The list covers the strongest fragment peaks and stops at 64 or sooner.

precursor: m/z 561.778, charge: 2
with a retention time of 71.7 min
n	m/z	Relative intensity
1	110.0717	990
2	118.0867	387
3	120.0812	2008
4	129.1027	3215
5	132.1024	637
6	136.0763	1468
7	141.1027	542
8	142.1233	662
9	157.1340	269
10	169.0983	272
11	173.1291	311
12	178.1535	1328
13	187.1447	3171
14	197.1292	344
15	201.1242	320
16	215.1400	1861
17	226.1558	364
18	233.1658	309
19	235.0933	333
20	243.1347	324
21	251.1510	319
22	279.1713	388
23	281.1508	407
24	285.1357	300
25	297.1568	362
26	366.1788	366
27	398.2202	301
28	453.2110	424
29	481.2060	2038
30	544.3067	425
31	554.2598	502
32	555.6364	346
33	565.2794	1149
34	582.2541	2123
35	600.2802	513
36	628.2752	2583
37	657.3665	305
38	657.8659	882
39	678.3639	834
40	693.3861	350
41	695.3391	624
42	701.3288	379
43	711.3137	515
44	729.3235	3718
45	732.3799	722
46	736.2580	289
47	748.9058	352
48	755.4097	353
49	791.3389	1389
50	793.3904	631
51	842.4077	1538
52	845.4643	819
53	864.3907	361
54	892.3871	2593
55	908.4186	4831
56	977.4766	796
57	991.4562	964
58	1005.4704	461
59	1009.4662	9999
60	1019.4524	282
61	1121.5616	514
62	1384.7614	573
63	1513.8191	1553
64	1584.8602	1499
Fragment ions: 118.09 -> y1 +V, 281.15 -> y2 +Y, 565.28 -> y4 +HF, 678.36 -> y5 +L, 793.39 -> y6 +D, 908.42 -> y7 +D, 1009.47 -> y8 +T, 215.14 -> b2 +IT, 695.34 -> b6, 842.41 -> b7 +F, 1005.47 -> b8 +Y, 991.46 -> y8-H2O, 197.13 -> b2-H2O, 187.14 -> a2, 977.48 -> a8, 251.15 -> internal LH, 285.14 -> internal HF, 366.18 -> internal DLH, 398.22 -> internal LHF, 481.21 -> internal DDLH, 110.07 -> immonium H, 120.08 -> immonium F, 136.08 -> immonium Y
Proposed peptides:
1. ITDDLHFYV (confident)
Modifications: none
Calculated mass: 1121.5393 Da
Share of listed intensity explained: 51%
Bond coverage: 8 of 8
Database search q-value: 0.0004
Protein match: Staphylococcal nuclease domain-containing protein 1 (SND1, Q7KZF4)
Residues: 690-698
Species: Homo sapiens
Neutral mass: 1121.541 Da

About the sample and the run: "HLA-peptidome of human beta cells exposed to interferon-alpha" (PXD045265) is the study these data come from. Organism(s): Homo sapiens. Sample details: strain: ECN90 beta-cell line; material: pancreatic beta cells; treatment: interferon-alpha; fraction: even HPLC fractions pool. No protease digestion was performed before the peptides were measured. Recorded on Q Exactive HF.